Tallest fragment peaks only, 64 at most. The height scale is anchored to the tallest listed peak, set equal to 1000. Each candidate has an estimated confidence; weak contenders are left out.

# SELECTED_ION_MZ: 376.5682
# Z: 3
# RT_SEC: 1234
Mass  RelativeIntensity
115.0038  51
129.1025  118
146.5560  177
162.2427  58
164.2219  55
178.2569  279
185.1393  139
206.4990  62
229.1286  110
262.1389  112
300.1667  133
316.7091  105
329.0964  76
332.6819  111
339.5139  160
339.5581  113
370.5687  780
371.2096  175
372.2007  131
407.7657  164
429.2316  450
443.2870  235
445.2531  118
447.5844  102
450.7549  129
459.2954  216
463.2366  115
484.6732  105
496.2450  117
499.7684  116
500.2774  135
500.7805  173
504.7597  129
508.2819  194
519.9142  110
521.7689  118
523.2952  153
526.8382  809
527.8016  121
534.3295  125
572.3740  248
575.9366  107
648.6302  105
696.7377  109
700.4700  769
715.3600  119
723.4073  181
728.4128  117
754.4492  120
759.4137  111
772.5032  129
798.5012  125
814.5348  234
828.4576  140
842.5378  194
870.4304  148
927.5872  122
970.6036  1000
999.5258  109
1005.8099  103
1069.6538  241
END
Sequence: EIAKLKAAQR
Confidence in the match: firm
Chemical formula: C49H90N16O14 | Precursor mass error: +0.5 ppm | Explained intensity: 40% | Backbone bonds with an ion: 7 of 9 | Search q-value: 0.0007 | From protein: Kinesin-like protein KIF14 (KIF14, Q15058) | Residues: 722-731 | Precursor neutral mass: 1126.683 Da | Order not fixed by the main ion series: E1-I2
Fragment ions: 970.6036 (c9), 370.5687 (precursor-18^3), 700.4700 (c6), 429.2316 (z4), 572.3740 (c5), 443.2870 (y8^2), 814.5348 (y7), 459.2954 (c4), 842.5378 (c8), 407.7657 (y7^2), 798.5012 (z7), 445.2531 (y4)

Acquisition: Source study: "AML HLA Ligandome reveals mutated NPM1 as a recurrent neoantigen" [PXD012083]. The sample originates from Homo sapiens. Recorded for this sample: clinical group: acute myeloid leukemia; extract: HLA-bound peptides (immunoprecipitation). Enzyme: none (no digestion step). Fragmentation was done with EThcD.